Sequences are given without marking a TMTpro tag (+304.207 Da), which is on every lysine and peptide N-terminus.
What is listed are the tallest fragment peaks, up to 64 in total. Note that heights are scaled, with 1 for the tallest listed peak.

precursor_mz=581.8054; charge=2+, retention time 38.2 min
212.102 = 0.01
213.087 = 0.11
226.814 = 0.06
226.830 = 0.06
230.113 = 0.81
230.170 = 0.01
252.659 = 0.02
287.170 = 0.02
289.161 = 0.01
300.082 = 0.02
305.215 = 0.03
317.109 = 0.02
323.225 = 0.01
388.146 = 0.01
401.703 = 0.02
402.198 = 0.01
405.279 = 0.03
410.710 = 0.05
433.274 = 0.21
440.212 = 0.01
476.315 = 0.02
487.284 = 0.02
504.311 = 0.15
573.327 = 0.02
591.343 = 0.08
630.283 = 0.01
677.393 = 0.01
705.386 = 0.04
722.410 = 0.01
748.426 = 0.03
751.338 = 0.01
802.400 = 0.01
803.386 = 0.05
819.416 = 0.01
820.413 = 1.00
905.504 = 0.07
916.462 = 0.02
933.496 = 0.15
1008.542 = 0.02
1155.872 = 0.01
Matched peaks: y(2) +PN (230.11), b(1) +Q (433.27), b(2) +A (504.31), b(3) +S (591.34), b(4) +N (705.39), b(5) +D (820.41), b(6) +L (933.50), y(2)-H2O (212.10), y(2)-NH3 (213.09), y(4)-H2O (440.21), b(2)-NH3 (487.28), b(3)-H2O (573.33), b(5)-H2O (802.40), b(5)-NH3 (803.39), b(6)-NH3 (916.46), a(1) (405.28), a(2) (476.32), a(4) (677.39), a(6) (905.50), int SND (317.11), int ASND (388.15), intact tag (305.22)
Possible peptides:
- QASNDLPN (confident)
PTMs: only the fixed ones; Elemental formula: C42[13C]7H80N12[15N]2O18; Precursor error: +1.0 ppm; Intensity explained: 88%; Backbone bonds with an ion: 6 of 7; Precursor neutral mass: 1161.596 Da; Order taken from the database: P7-N8

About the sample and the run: Peptides were generated by digestion with trypsin. MS instrument: Orbitrap Fusion Lumos.